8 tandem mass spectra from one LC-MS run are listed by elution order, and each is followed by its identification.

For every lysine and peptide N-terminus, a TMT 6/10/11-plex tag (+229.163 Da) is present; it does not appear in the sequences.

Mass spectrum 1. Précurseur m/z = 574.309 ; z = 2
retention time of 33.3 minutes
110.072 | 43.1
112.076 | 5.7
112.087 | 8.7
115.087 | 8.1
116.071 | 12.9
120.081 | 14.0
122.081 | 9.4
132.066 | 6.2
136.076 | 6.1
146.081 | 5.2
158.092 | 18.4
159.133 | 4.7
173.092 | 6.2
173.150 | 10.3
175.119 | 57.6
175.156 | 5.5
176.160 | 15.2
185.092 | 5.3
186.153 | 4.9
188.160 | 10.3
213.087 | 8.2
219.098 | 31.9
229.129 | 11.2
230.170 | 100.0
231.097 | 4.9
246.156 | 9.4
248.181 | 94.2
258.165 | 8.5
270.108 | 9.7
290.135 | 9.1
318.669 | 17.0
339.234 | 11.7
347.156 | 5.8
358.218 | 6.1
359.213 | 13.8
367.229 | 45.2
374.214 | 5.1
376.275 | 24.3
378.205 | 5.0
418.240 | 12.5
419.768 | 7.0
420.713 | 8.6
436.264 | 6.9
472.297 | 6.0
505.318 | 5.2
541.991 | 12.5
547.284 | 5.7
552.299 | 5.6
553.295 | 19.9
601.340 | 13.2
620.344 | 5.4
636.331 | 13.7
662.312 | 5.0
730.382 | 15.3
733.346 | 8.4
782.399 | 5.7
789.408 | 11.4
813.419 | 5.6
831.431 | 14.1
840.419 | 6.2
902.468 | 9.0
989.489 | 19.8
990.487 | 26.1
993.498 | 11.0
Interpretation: ELEETAAR, probability 99%
Taxon: Equus caballus
Peak identities:
175.119,y1
246.156,y2
418.240,y4
547.284,y5
789.408,y7
359.213,b1
472.297,b2
601.340,b3
730.382,b4
831.431,b5
902.468,b6
158.092,y1-NH3
229.129,y2-NH3
813.419,b5-H2O
112.087,imm R-NH3
230.170,cleaved tag

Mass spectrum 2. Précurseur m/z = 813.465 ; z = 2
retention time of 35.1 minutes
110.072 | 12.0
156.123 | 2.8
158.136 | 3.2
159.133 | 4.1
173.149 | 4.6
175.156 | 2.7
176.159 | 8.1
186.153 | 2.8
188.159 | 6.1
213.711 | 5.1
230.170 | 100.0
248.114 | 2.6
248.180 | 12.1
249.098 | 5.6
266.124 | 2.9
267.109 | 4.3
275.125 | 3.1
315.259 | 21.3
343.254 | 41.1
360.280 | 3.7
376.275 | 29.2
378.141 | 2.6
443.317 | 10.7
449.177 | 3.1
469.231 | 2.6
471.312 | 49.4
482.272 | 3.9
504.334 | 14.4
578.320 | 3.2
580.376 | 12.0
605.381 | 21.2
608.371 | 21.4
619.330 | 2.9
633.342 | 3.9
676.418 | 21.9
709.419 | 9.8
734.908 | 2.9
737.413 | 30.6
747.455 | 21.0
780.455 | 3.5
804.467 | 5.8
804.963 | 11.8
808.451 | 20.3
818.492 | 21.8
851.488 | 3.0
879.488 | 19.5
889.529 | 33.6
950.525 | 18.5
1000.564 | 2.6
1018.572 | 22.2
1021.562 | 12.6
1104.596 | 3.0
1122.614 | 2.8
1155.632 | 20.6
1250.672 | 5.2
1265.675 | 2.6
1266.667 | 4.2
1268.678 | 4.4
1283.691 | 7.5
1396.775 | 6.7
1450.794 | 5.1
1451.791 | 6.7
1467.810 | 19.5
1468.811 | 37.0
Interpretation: LQHEAAAATQK, probability 99%
Taxon: Equus caballus
Peak identities:
376.275,y1
504.334,y2
605.381,y3
676.418,y4
747.455,y5
818.492,y6
889.529,y7
1018.572,y8
1155.632,y9
578.320,y9 2+
1283.691,y10
343.254,b1
471.312,b2
608.371,b3
737.413,b4
808.451,b5
879.488,b6
950.525,b7
1021.562,b8
1122.614,b9
1250.672,b10
1000.564,y8-H2O
1265.675,y10-H2O
1266.667,y10-NH3
633.342,y10-H2O 2+
1104.596,b9-H2O
315.259,a1
443.317,a2
580.376,a3
709.419,a4
780.455,a5
851.488,a6
804.467,p-H2O 2+
804.963,p-NH3 2+
249.098,internal-HE-H2O
266.124,internal-QH
267.109,internal-HE
110.072,imm H
230.170,cleaved tag

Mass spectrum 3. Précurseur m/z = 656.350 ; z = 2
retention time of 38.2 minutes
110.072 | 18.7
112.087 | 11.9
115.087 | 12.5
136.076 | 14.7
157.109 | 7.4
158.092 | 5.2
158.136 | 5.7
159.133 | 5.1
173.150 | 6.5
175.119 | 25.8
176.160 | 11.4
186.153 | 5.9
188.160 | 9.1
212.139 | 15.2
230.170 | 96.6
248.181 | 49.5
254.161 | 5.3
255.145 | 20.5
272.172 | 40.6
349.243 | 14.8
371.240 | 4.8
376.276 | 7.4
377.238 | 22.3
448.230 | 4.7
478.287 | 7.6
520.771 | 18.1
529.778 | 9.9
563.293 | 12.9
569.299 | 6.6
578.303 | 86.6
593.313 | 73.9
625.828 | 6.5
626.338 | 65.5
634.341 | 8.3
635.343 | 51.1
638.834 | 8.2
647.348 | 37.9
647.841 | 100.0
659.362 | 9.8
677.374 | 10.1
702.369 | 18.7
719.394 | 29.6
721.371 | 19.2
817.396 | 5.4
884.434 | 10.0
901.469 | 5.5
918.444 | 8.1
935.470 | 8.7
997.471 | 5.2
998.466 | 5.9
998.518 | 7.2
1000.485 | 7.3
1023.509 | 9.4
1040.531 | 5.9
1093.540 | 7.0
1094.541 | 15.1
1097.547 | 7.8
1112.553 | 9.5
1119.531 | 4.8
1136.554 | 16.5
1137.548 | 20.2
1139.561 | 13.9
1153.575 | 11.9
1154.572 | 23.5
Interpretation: FTDQYRPR, probability 99%
Taxon: Equus caballus
Peak identities:
175.119,y1
272.172,y2
719.394,y5
935.470,y7
377.238,b1
478.287,b2
593.313,b3
721.371,b4
884.434,b5
1040.531,b6
520.771,b6 2+
569.299,b7 2+
157.109,y1-H2O
158.092,y1-NH3
254.161,y2-H2O
255.145,y2-NH3
702.369,y5-NH3
817.396,y6-NH3
918.444,y7-NH3
1023.509,b6-NH3
349.243,a1
647.348,p-H2O 2+
647.841,p-NH3 2+
448.230,internal-QYR
112.087,imm R-NH3
136.076,imm Y
230.170,cleaved tag

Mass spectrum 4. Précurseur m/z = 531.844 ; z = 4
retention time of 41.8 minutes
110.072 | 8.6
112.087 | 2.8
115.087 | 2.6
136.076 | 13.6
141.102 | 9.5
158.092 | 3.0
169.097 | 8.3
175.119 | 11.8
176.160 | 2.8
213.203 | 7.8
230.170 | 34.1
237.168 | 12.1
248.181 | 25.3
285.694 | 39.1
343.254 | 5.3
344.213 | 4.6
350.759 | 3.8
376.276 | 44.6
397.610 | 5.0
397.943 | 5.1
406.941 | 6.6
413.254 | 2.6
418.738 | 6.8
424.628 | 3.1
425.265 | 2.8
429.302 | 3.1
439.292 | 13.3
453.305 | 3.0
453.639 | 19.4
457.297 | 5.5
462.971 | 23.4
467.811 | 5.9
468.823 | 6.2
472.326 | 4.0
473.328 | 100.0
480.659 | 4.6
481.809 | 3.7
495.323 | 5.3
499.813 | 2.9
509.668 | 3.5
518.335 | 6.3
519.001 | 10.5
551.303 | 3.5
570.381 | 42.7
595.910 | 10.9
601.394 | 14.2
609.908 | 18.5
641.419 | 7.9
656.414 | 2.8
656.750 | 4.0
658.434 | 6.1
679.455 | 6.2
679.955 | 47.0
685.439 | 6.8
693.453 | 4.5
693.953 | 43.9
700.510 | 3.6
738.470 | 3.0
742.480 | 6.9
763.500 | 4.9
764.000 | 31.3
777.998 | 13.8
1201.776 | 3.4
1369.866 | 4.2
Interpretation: LKPRPPAPAPAPPK, probability 99%
Taxon: Equus caballus
Peak identities:
376.276,y1
473.328,y2
237.168,y2 2+
570.381,y3
285.694,y3 2+
641.419,y4
738.470,y5
343.254,b1
700.510,b2
350.759,b2 2+
609.908,b7 2+
406.941,b7 3+
658.434,b8 2+
439.292,b8 3+
693.953,b9 2+
462.971,b9 3+
742.480,b10 2+
495.323,b10 3+
777.998,b11 2+
519.001,b11 3+
468.823,b4-NH3 2+
1201.776,b7-NH3
601.394,b7-NH3 2+
1369.866,b9-NH3
685.439,b9-NH3 2+
141.102,internal-PA-CO
169.097,internal-PA
112.087,imm R-NH3
230.170,cleaved tag

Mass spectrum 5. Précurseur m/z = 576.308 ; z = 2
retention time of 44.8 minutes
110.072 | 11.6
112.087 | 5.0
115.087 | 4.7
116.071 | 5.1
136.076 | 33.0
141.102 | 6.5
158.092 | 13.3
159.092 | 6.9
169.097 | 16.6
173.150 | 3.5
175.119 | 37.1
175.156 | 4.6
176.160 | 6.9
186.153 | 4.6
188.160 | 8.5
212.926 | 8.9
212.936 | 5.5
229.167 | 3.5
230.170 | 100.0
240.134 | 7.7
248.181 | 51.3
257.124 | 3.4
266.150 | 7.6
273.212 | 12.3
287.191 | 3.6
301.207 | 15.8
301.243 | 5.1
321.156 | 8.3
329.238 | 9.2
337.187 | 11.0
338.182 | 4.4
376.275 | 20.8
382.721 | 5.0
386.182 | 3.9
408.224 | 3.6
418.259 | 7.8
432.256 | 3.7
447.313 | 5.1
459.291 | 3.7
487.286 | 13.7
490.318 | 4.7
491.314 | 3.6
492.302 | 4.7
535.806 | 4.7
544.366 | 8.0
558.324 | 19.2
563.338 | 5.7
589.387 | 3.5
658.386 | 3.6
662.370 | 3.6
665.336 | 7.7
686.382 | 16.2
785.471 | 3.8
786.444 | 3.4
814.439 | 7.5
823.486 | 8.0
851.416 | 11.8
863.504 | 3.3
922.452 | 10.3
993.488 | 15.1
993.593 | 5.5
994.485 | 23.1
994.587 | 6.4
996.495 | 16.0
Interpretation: AWAQQYR, probability 99%
Taxon: Equus caballus
Peak identities:
175.119,y1
338.182,y2
665.336,y5
851.416,y6
301.207,b1
487.286,b2
558.324,b3
686.382,b4
814.439,b5
158.092,y1-NH3
321.156,y2-NH3
273.212,a1
459.291,a2
658.386,a4
786.444,a5
386.182,internal-WAQ
112.087,imm R-NH3
136.076,imm Y
159.092,imm W
230.170,cleaved tag

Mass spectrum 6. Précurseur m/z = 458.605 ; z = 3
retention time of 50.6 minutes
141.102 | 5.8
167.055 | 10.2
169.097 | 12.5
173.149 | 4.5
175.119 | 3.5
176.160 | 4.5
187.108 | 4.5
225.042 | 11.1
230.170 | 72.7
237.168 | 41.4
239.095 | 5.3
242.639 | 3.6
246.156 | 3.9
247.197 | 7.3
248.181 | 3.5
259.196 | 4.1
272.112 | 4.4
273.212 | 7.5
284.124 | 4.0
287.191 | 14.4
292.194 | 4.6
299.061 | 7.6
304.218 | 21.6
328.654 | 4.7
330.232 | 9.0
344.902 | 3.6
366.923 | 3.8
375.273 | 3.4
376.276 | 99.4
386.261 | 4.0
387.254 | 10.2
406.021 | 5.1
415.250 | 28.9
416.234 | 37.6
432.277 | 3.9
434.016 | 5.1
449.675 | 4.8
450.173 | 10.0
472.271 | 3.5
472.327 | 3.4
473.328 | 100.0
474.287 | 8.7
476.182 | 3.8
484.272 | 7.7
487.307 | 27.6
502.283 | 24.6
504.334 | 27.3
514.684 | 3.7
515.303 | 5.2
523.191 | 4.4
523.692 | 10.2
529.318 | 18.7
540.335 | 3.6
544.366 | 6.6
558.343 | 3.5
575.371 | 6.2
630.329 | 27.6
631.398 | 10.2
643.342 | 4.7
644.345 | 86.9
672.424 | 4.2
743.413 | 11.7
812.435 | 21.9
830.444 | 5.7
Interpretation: ADIDVSAPK, probability 85%
Peak identities:
376.276,y1
473.328,y2
237.168,y2 2+
544.366,y3
631.398,y4
416.234,b2
529.318,b3
644.345,b4
743.413,b5
830.444,b6
812.435,b6-H2O
273.212,a1
141.102,internal-AP-CO
169.097,internal-AP
187.108,internal-VS
230.170,cleaved tag

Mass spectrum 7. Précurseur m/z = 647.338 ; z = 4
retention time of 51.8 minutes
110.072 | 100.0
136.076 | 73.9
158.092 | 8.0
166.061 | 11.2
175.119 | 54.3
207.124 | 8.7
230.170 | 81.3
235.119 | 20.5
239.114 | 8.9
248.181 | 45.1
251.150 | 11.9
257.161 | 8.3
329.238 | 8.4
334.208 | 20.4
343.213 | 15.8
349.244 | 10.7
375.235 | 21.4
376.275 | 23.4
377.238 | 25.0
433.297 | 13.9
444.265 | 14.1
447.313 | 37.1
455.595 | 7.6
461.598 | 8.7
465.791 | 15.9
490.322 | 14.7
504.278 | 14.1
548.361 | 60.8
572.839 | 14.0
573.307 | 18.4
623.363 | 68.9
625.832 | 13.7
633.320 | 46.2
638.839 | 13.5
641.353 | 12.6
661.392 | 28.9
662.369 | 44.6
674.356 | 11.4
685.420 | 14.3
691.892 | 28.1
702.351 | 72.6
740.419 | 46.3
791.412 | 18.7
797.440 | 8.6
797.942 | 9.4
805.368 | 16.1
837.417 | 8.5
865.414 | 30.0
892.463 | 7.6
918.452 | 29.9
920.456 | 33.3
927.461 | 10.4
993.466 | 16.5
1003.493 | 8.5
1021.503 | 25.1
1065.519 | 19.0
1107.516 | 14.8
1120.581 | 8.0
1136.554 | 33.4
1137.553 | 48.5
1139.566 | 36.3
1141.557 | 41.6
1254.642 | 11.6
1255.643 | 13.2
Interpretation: VDEEYQNPHTVDRIPMGK, probability 99%
Taxon: Equus caballus
Peak identities:
376.275,y1
433.297,y2
661.392,y4
465.791,y6 2+
572.839,y8 2+
623.363,y9 2+
691.892,y10 2+
461.598,y10 3+
740.419,y11 2+
797.440,y12 2+
329.238,b1
444.265,b2
573.307,b3
702.351,b4
865.414,b5
993.466,b6
1107.516,b7
1003.493,b15-NH3 2+
674.356,a4
837.417,a5
110.072,imm H
136.076,imm Y
230.170,cleaved tag
797.942,y12 2+ isotope
Looks chimeric with: FLGDEETVR, 2+, precursor 647.84. Ions: y1 175.119, y3 375.235, b2 490.322, y4 504.278, y5 633.320, b4 662.369, b5 791.412, y7 805.368, y8 918.452, b6 920.456, b7 1021.503, b8 1120.581

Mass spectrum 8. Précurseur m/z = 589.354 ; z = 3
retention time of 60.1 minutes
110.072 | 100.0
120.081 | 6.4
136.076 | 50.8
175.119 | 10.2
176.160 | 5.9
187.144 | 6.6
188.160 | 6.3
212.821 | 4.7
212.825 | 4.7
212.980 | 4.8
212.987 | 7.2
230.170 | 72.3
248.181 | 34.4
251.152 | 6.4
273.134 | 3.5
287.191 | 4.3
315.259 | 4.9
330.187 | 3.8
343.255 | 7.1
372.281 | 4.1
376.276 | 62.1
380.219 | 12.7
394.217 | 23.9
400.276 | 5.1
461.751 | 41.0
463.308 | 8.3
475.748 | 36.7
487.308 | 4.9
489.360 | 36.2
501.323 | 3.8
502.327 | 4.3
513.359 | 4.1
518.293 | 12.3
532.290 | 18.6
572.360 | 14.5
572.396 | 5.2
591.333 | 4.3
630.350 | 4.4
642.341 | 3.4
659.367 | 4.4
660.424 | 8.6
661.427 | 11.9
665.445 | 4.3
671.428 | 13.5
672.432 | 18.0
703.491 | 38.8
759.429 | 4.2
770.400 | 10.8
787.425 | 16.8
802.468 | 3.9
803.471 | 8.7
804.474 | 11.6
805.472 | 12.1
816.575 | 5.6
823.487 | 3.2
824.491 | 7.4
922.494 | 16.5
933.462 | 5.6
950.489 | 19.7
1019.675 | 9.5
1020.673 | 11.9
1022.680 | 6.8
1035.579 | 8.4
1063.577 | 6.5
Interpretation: RDTGQYILTLK, probability 99%
Taxon: Equus caballus
Peak identities:
376.276,y1
489.360,y2
703.491,y4
816.575,y5
251.152,b2 2+
659.367,b4
330.187,b4 2+
787.425,b5
394.217,b5 2+
950.489,b6
475.748,b6 2+
1063.577,b7
532.290,b7 2+
572.396,y3-H2O
287.191,y3-NH3 2+
400.276,y5-NH3 2+
642.341,b4-NH3
770.400,b5-NH3
933.462,b6-NH3
630.350,b9-H2O 2+
759.429,a5
922.494,a6
1035.579,a7
518.293,internal-QYIL
136.076,imm Y
230.170,cleaved tag
Looks chimeric with: LTGAVMHYGNLK, 3+, precursor 588.00. Ions: b3 501.323, b4 572.360, y4 660.424, b5 671.428, b6 802.468, y5 823.487

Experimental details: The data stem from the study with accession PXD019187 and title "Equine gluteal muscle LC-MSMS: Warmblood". Taxon: Equus caballus. Experimental condition: strain: Warmblood; material: gluteus medius muscle; mixed groups: myofibrillar myopathy and control horses in one TMT10 set; extract: RIPA buffer protein extract, tryptic peptides. The proteins had been digested by trypsin. The experiment used Q Exactive HF as its mass spectrometer.